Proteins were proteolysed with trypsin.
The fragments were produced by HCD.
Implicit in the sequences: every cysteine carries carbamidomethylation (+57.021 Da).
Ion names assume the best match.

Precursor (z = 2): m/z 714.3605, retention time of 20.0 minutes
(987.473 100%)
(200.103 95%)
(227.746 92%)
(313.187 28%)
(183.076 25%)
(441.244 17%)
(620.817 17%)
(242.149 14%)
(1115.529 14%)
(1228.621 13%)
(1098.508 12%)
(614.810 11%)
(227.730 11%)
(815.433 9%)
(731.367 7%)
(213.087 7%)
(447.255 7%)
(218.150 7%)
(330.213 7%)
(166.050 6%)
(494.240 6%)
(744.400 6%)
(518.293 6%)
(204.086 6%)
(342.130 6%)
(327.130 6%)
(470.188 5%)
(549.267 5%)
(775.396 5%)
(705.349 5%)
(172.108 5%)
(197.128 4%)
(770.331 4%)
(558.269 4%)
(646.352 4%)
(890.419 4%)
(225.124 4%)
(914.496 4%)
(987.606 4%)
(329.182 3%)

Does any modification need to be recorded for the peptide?
No.

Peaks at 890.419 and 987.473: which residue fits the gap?
The spacing of 97.054 matches proline (P), whose residue mass is 97.053.

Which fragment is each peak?
218.150 y2+; 447.255 y4+; 518.293 y5+; 646.352 y6+; 775.396 y7+; 890.419 y8+; 987.473 y9+; 494.240 y9++; 1115.529 y10+; 558.269 y10++; 1228.621 y11+; 614.810 y11++; 200.103 b2+; 313.187 b3+; 441.244 b4+; 329.182 y3-NH3+; 1098.508 y10-NH3+; 549.267 y10-H2O++; 183.076 b2-NH3+; 172.108 a2+; 705.349 precursor-H2O++; 213.087 internal PD; 242.149 internal QI; 342.130 internal PDE; 470.188 internal QPDE

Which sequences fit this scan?
AQIQPDEQATQAK
Match confidence: firm

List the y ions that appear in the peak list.
y2, y4, y5, y6, y7, y8, y9, y10 and y11.

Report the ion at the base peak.
The peak at m/z 987.473 comes from y9+, that is, the last 9 residues (PDEQATQAK), charge 1+.

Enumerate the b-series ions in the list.
b2, b3 and b4.